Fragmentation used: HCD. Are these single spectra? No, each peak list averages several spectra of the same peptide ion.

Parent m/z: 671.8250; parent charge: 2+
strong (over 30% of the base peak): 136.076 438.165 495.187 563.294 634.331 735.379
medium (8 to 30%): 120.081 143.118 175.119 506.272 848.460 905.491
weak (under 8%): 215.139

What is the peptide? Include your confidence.
Q[-17.0265]YYGITAGPAYR (99%)

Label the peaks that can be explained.
735.379 y7 | 136.076 Y immonium | 563.294 y5 | 438.165 b3 | 495.187 b4 | 634.331 y6 | 175.119 y1 | 506.272 y4 | 905.491 y9 | 848.460 y8 | 215.139 internal IT

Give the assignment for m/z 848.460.
At m/z 848.460 the ion is y8, which denotes the last 8 residues (ITAGPAYR), charge 1+.